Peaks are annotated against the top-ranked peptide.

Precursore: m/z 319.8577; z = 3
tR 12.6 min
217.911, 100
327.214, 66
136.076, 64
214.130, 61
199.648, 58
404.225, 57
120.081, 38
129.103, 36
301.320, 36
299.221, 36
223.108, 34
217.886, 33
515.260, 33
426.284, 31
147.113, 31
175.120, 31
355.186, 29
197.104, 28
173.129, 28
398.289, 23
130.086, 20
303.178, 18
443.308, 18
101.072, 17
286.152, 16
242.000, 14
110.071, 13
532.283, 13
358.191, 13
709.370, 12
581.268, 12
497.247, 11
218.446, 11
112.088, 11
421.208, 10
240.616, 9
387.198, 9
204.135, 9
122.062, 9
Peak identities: 101.072 is imm(Q); 112.088 is imm(R-NH3); 175.120 is y1; 197.104 is b2-NH3; 214.130 is b2; 286.152 is y2-NH3; 299.221 is a3; 303.178 is y2; 327.214 is b3; 387.198 is y3-NH3; 398.289 is a4; 404.225 is y3; 426.284 is b4; 515.260 is y4-NH3; 532.283 is y4
Proposed sequence: GRLVQTQR, 99%
Mods: none | Formula: C39H72N16O12 | Calculated monoisotopic mass: 956.5516 Da | Matched intensity: 41% | Backbone bonds with an ion: 6 of 7 | Measured neutral mass: 956.551 Da | Residues whose order the peaks leave open: G1-R2

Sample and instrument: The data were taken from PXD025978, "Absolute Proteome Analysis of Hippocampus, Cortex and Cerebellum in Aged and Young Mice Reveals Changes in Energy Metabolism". Sampled organism(s): Mus musculus. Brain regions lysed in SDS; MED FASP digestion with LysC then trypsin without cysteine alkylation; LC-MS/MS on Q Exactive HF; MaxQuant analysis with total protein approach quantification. Sample details: strain: C57BL/10J; extract: SDS lysate, MED FASP LysC and trypsin digest. Peptides were generated by digestion with trypsin. Acquisition details: instrument Q Exactive HF, fragmentation HCD.